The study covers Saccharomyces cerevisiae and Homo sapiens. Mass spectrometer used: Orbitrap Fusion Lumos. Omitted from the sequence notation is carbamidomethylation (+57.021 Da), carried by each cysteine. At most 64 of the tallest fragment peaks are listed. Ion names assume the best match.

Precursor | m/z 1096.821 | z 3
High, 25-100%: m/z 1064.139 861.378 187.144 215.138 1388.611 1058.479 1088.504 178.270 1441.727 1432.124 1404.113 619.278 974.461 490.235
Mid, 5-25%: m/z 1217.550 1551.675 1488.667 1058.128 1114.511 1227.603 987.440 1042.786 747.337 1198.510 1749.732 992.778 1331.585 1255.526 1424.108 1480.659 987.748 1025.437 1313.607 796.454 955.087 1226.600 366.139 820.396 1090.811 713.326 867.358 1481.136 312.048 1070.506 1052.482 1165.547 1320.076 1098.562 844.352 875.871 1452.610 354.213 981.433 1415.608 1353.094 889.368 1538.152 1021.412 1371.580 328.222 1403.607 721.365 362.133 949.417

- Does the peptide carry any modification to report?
  Yes, the following: phosphorylation on S14.

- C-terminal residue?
  Arginine, written R.

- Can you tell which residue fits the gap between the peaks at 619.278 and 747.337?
  The gap equals 128.059 and corresponds to glutamine (Q), which has a residue mass of 128.059.

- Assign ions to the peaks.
  187.14 = a2 | 215.14 = b2 | 328.22 = b3 | 354.21 = internal-GPAK | 490.24 = y4 | 619.28 = y5 | 713.33 = internal-PAKDWD | 721.37 = b13^2 | 747.34 = y6 | 796.45 = b8 | 820.40 = b15-H3PO4^2 | 844.35 = y7-NH3 | 861.38 = y7 | 974.46 = y8 | 987.75 = y25^3 | 1025.44 = y26^3 | 1088.50 = y9 | 1090.81 = precursor-H2O^3 | 1165.55 = b21-H3PO4^2 | 1217.55 = y10 | 1226.60 = b11 | 1255.53 = y21-H3PO4^2 | 1331.59 = y11 | 1371.58 = y12-NH3 | 1388.61 = y12 | 1403.61 = y24-H3PO4^2 | 1404.11 = y24-H3PO4^2 13C | 1432.12 = y25-H3PO4^2 | 1441.73 = b13 | 1452.61 = y24^2 | 1488.67 = y26-H3PO4^2 | 1551.68 = y13 | 1749.73 = y15-H3PO4

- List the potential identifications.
  1) TIIGPAKDWDESKS[+79.9663]EYGNENINQENSNR (high)